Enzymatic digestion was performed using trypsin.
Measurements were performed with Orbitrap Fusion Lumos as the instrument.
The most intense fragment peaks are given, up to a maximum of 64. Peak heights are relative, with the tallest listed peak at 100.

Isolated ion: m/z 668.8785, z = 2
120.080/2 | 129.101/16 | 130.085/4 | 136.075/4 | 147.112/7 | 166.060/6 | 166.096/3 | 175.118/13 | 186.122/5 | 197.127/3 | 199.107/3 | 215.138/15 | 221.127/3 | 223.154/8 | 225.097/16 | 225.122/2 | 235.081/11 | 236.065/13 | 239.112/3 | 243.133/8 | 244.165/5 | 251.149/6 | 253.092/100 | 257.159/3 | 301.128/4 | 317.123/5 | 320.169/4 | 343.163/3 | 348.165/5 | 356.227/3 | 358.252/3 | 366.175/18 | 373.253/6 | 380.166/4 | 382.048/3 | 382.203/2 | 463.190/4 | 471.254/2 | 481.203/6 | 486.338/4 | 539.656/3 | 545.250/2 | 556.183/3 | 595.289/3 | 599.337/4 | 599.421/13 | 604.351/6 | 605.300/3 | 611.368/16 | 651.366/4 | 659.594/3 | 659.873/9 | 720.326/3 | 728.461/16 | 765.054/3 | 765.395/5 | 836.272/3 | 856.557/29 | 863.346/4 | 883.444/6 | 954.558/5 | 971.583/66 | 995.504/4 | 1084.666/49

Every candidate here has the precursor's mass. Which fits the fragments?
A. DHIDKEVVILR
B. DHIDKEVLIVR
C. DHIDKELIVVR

Answer: C, DHIDKELIVVR. b and y ions matched to peaks: 10 for A, 10 for B and 12 for C.

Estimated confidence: 0.99
Labelled peaks:
175.118 y1
215.138 internal EL-CO
223.154 internal HI-CO
225.097 a2
225.122 internal EL-H2O
235.081 b2-H2O
243.133 internal EL
251.149 internal HI
253.092 b2
257.159 y2-NH3
348.165 b3-H2O
356.227 y3-NH3
366.175 b3
373.253 y3
463.190 b4-H2O
481.203 b4
486.338 y4
599.421 y5
611.368 y10(2+)
659.873 precursor-H2O(2+)
720.326 b6-H2O
728.461 y6
856.557 y7
954.558 y8-NH3
971.583 y8
1084.666 y9